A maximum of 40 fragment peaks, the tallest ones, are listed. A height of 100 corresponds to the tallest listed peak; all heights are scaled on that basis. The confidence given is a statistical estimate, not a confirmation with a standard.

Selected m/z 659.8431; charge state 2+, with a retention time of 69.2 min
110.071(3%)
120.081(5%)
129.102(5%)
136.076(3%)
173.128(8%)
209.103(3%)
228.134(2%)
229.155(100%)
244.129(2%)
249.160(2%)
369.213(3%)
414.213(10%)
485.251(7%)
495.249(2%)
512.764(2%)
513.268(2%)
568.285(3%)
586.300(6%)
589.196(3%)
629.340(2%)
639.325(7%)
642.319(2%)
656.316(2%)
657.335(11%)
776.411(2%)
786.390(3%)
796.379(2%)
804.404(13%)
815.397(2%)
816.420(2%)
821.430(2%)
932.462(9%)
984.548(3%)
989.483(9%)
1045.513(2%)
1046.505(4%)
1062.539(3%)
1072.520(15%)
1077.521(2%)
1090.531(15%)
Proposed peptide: YLHATAFQGTPL
ID confidence: 0.99
Modifications: none
Calculated mass: 1317.6717 Da
Backbone bonds with an ion: 8 of 11
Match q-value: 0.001
Protein: Cytochrome b-c1 complex subunit 1, mitochondrial (UQCRC1, P31930)
Protein positions: 186-197
Organism: Homo sapiens
Measured neutral mass: 1317.672 Da
Stretches of unproven order: Y1-H3, P11-L12
Fragment ions: imm H at 110.071, imm F at 120.081, imm Y at 136.076, HA internal at 209.103, y2+ at 229.155, ATA internal at 244.129, a2+ at 249.160, y4-H2O+ at 369.213, b3+ at 414.213, b4+ at 485.251, b9++ at 495.249, y10-H2O++ at 512.764, b5-H2O+ at 568.285, b5+ at 586.300, a6+ at 629.340, b6-H2O+ at 639.325, b6+ at 657.335, a7+ at 776.411, b7-H2O+ at 786.390, b7+ at 804.404, y8-H2O+ at 816.420, b8+ at 932.462, b9+ at 989.483, a10+ at 1062.539, b10-H2O+ at 1072.520, b10+ at 1090.531

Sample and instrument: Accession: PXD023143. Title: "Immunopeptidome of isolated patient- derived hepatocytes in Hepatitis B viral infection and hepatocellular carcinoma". The material is from Homo sapiens. The peptides went into the measurement without being digested by a protease. The measurements used Orbitrap Fusion Lumos as the mass spectrometer and HCD for fragmentation.